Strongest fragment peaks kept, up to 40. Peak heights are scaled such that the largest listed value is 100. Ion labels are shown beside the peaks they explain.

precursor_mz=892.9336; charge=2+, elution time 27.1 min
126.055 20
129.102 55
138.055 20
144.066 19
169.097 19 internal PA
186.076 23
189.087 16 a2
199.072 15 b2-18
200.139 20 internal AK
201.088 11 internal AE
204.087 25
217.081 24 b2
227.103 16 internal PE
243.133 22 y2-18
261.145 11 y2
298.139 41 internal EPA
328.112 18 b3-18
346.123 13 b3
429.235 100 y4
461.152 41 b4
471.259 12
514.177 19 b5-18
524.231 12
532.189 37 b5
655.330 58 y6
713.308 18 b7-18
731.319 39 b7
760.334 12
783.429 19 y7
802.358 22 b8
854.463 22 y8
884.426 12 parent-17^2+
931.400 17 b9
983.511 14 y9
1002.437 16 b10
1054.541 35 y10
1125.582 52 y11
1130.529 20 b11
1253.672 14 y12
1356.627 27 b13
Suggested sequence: DTEDAKAAEAKPEPAEI
Confidence in the match: 99%
Precursor mass error: +2.8 ppm
Organism: Hermetia illucens
Measured neutral mass: 1783.853 Da
Stretches of unproven order: D1-T2, P12-E13, P14-A15, E16-I17

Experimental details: Organism of origin: Hermetia illucens. Recorded for this sample: material: whole larvae; time: fifth-instar larvae, 24 h after challenge; treatment: untreated control; extract: 8 M urea lysate, ultrafiltration filtrate (peptides). Digestion protocol: none (no protease). The fragmentation method was HCD, and the measurements were made on Q Exactive HF-X.